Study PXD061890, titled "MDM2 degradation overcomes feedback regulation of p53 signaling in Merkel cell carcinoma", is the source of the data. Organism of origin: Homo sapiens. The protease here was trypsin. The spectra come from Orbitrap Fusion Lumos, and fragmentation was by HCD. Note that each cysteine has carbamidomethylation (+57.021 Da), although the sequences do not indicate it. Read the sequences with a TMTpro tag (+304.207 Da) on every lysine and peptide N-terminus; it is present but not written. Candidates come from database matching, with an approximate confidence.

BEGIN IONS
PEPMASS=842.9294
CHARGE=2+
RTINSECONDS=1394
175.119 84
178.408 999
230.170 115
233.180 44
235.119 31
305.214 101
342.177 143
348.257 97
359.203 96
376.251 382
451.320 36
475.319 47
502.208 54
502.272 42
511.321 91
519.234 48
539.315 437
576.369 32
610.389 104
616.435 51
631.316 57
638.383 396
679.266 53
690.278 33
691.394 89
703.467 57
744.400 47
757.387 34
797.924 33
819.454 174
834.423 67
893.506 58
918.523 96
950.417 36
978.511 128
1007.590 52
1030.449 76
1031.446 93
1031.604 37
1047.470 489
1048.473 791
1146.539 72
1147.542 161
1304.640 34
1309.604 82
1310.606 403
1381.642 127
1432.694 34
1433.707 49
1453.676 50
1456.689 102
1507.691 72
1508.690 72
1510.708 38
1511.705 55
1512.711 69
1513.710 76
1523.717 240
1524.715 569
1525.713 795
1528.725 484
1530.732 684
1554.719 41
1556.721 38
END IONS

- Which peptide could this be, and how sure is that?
  AYVPSALCCPSR - almost certain, 99%

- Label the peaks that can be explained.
  175.119,y1
305.214,tag ion
342.177,y3-17
348.257,a1
359.203,y3
376.251,b1
502.208,y4-17
511.321,a2
519.234,y4
539.315,b2
610.389,a3
638.383,b3
679.266,y5
893.506,b6
950.417,y8
1030.449,y9-17
1031.446,y9-17+i
1047.470,y9
1146.539,y10
1309.604,y11